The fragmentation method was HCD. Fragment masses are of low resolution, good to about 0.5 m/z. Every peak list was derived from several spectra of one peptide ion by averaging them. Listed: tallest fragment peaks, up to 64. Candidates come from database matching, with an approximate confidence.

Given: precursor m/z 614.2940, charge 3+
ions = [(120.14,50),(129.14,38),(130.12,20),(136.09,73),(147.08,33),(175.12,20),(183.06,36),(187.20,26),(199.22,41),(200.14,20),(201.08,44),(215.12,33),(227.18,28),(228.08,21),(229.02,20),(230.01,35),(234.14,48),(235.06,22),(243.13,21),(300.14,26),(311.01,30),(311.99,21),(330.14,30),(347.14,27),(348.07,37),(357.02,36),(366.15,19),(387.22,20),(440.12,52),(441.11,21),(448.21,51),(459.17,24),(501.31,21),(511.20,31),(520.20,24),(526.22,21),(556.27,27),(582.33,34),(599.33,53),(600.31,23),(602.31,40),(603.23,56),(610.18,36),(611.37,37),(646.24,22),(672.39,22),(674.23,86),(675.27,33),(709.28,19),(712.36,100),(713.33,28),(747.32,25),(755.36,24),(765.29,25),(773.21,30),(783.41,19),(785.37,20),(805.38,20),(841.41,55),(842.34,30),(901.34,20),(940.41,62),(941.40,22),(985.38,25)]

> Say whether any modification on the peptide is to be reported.
Affirmative: oxidation on M2.

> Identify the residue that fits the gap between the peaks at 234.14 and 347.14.
The distance between the peaks is 113.00, which fits the residue mass of leucine or isoleucine (L/I), 113.08.

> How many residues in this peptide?
15 residues.

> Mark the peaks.
  147.08 y1 +K
  234.14 y2 +S
  347.14 y3 +L
  448.21 y4 +T
  611.37 y5 +Y
  712.36 y6 +T
  841.41 y7 +E
  940.41 y8 +V
  311.01 b2 +YM[Oxidation]
  440.12 b3 +E
  603.23 b4 +Y
  674.23 b5 +A
  773.21 b6 +V
  901.34 b7 +Q
  755.36 b6-18
  556.27 b9-18^2
  646.24 a5
  136.09 immonium Y
  441.11 b3 13C
  675.27 b5 13C
  713.33 y6 13C
  842.34 y7 13C
  941.40 y8 13C

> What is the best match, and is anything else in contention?
YM[Oxidation]EYAVQVETYTLSK
How sure: near certain, 99%

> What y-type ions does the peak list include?
y1, y2, y3, y4, y5, y6, y7 and y8.

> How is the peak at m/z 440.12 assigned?
Peak m/z 440.12 -> b3: the first 3 residues (YME), charge 1+.

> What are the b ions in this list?
b2, b3, b4, b5, b6 and b7.